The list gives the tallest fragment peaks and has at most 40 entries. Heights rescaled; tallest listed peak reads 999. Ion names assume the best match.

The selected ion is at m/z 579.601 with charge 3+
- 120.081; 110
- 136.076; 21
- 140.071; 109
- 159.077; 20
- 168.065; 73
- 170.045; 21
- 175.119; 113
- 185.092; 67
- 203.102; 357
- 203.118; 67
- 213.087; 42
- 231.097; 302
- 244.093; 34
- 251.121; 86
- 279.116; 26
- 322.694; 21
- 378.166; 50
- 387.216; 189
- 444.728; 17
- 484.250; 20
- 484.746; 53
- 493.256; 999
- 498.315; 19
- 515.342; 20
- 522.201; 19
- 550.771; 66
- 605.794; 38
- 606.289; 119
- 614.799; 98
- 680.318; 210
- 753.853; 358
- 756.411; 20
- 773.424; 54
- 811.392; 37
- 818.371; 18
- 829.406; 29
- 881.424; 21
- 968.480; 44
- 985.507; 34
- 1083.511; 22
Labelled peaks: 175.119 [y1 +R], 515.342 [y4 +ALR], 322.694 [y5^2+ +E], 773.424 [y6 +E], 387.216 [y6^2+], 444.728 [y7^2+ +D], 985.507 [y8 +P], 493.256 [y8^2+], 550.771 [y9^2+ +D], 614.799 [y10^2+ +Q], 680.318 [y11^2+ +M], 753.853 [y12^2+ +F], 818.371 [y13^2+ +E], 231.097 [b2 +TE], 378.166 [b3 +F], 498.315 [y4-NH3], 968.480 [y8-NH3], 484.250 [y8-H2O^2+], 484.746 [y8-NH3^2+], 1083.511 [y9-NH3], 605.794 [y10-H2O^2+], 606.289 [y10-NH3^2+], 213.087 [b2-H2O], 203.102 [a2], 244.093 [int. QD], 251.121 [int. FM-CO], 279.116 [int. FM], 522.201 [int. FMQD], 120.081 [imm F]
Proposed peptide: TEFMQDPDEEALRR
Probability correct: 0.99
Modified residues: none; Monoisotopic mass: 1735.7835 Da; Cleavages seen: 11 of 13; Protein: LIM domain-binding protein 3 (LDB3, O75112); Position in protein: 284-297; Observed mass: 1735.781 Da; Residues whose order the peaks leave open: A11-R13

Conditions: Organism of origin: Homo sapiens. MS/MS fragmentation: HCD.